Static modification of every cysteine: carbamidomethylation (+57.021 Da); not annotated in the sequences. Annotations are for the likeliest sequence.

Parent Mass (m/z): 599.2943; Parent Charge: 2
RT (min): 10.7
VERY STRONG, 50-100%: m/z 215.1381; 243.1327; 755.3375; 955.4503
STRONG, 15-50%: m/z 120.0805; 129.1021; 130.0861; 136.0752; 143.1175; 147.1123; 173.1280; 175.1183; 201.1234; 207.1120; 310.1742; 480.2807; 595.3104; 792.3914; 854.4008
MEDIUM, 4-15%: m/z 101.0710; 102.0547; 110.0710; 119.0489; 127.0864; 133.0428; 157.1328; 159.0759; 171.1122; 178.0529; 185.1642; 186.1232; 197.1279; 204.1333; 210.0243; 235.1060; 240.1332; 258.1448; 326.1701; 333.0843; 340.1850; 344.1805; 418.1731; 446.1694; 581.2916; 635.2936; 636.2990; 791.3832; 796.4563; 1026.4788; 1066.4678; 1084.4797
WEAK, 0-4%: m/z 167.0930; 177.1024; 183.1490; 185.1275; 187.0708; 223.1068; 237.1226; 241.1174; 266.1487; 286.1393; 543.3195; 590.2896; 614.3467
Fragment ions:
mz,ion
102.05,Imm-E
129.10,y1-H2O
130.09,y1-NH3
133.04,Imm-C(cam)
136.08,Imm-Y
143.12,internal-GL-CO
147.11,y1
171.11,internal-GL
173.13,internal-TV-CO
201.12,internal-TV
215.14,a2
243.13,b2
286.14,internal-DGL
310.17,y2
326.17,b3-H2O
333.08,internal-CDG
344.18,b3
446.17,internal-CDGL
480.28,y4
590.29,parent-H2O^2
595.31,y5
755.34,y6
854.40,y7
955.45,y8
1084.48,y9
Putative IDs: {"LETVCDGLYK": "99%"}
Theoretical neutral mass: 1196.5747 Da
Error: -0.6 ppm
Explained intensity: 69%
Cleavages seen: 8 of 9
Protein's organism: Dictyostelium discoideum
Order not shown by the fragments: G7-L8

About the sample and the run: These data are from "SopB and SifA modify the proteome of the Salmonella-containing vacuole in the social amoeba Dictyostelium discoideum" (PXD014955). Species listed for the study: Dictyostelium discoideum and Salmonella enterica subsp. enterica serovar Typhimurium str. 14028S. Sample details: fraction: gel slice 6. Proteolysis was carried out with trypsin. Tandem mass spectra were obtained on Q Exactive by means of HCD fragmentation.